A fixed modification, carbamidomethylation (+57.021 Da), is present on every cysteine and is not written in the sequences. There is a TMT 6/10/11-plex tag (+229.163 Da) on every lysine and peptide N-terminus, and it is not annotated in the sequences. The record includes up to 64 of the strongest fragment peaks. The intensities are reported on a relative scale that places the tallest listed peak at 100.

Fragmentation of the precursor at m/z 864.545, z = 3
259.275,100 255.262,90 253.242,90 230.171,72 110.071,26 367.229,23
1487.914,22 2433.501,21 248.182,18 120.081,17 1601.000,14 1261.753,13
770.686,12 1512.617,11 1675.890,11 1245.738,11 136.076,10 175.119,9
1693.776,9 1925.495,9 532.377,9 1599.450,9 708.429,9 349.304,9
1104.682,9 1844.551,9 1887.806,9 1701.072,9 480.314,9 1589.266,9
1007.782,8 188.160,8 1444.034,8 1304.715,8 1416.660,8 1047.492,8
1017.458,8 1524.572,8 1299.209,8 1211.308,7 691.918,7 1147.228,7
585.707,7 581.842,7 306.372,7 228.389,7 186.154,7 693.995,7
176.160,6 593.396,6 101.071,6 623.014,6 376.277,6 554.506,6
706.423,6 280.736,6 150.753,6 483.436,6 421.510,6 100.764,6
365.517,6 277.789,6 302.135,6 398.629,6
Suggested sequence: HLLDALVLLINKEEKR
Probability correct: 0.99
Modifications: only the fixed ones | Elemental formula: C110[13C]12H210N27[15N]3O30 | Matched intensity: 25% | Cleavages seen: 9 of 15 | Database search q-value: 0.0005 | Protein match: Cofilin (MGAL_10B014486, A0A8B6CVU1) | Residues: 28-43 | Protein's organism: Mytilus galloprovincialis | Order not shown by the fragments: A5-V7, N11-E14
Peak assignments: 175.119 -> y1; 532.377 -> y2; 1261.753 -> y6; 1487.914 -> y8; 1601.000 -> y9; 367.229 -> b1; 480.314 -> b2; 593.396 -> b3; 708.429 -> b4; 1104.682 -> b8; 110.071 -> immonium H; 230.171 -> cleaved tag

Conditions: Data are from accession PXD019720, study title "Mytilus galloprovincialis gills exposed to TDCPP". Sample source (organism): Mytilus galloprovincialis. Conditions of this sample: run type: fraction series; material: gills; mixed conditions: control, solvent control (acetone) and TDCPP 10 µg/L at 7 and 28 days; extract: high pH reversed-phase peptide fraction; fraction: fraction 8. Proteins were subjected to digestion with trypsin. Data acquired on LTQ Orbitrap Elite.